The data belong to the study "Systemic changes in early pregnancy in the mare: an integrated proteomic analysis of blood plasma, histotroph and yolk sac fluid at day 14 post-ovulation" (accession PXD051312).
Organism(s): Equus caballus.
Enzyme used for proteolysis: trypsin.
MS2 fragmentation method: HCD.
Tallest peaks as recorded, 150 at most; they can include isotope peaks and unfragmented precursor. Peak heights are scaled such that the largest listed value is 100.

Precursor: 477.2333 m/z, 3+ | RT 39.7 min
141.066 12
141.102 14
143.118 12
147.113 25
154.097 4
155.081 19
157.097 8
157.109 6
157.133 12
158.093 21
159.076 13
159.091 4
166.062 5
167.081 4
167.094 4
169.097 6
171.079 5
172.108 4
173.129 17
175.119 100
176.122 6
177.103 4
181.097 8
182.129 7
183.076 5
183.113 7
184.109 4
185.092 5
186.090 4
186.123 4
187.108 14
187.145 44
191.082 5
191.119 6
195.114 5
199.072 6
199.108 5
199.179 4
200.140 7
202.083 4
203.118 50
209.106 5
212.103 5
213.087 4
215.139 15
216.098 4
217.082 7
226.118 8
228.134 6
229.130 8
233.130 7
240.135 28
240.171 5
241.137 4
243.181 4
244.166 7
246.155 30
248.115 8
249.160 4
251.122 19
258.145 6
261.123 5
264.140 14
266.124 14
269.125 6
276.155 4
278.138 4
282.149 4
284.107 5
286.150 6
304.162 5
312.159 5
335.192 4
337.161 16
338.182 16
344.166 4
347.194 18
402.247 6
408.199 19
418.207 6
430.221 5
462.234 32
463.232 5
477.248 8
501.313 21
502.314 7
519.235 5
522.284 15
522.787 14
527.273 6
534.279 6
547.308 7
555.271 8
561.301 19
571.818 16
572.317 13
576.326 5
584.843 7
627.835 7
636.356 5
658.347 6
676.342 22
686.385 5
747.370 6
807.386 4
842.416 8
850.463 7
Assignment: GAHAAFQADVSEAR
Confidence: 0.99
Theoretical neutral mass: 1428.6746 Da
Precursor mass error: +2.4 ppm
Backbone bonds with an ion: 9 of 13
Residues the ladder does not order: G1-H3, A8-D9, S11-E12
Assigned peaks: 157.109 = y_1-H2O, 158.093 = y_1-NH3, 175.119 = y_1, 176.122 = y_1 M+1, 229.130 = y_2-NH3, 246.155 = y_2, 248.115 = b_3-H2O, 266.124 = b_3, 278.138 = b_6²⁺, 337.161 = b_4, 408.199 = b_5, 418.207 = int. AAFQ, 462.234 = y_4, 519.235 = b_11-H2O²⁺, 527.273 = a_6, 555.271 = b_6, 561.301 = y_5, 747.370 = y_7